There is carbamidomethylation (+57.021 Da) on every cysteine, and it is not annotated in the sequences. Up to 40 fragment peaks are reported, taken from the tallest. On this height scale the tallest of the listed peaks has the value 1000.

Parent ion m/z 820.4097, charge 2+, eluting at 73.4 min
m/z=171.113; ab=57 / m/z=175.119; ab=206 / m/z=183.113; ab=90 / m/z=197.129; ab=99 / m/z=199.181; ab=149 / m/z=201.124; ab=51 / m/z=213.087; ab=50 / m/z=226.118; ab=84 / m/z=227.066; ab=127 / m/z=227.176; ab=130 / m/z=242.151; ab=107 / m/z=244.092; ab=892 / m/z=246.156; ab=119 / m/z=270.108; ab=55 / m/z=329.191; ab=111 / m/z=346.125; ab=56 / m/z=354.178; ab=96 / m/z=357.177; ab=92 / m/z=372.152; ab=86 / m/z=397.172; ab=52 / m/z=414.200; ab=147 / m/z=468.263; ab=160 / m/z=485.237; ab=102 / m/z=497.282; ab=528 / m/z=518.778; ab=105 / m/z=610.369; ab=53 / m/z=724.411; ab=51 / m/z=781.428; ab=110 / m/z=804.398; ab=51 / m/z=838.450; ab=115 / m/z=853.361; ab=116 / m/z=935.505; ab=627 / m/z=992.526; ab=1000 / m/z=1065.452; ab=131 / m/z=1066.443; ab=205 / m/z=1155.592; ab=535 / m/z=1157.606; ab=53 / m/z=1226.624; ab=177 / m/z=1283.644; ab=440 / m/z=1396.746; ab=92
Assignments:
175.12,y1
329.19,y3
497.28,y5
610.37,y6
724.41,y7
781.43,y8
838.45,y9
935.51,y10
468.26,y10++
992.53,y11
1155.59,y12
1226.62,y13
1283.64,y14
1396.75,y15
244.09,b2
357.18,b3
414.20,b4
485.24,b5
227.07,b2-NH3
397.17,b4-NH3
171.11,int(IG)
226.12,int(PAG)
242.15,int(QI)
Candidate: DQIGAYGPGGNIPAGPR
Confidence: near certain, 99%
Lower-ranked matches: -
Modifications: none; Chemical formula: C71H110N22O23; Precursor mass error: -4.0 ppm; Intensity explained: 78%; Neutral mass: 1638.805 Da

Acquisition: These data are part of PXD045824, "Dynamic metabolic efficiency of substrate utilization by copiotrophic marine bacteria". The study covers Alteromonas macleodii and Ruegeria pomeroyi DSS-3. Proteolytic enzyme: trypsin. What were the spectra measured on? Orbitrap Fusion.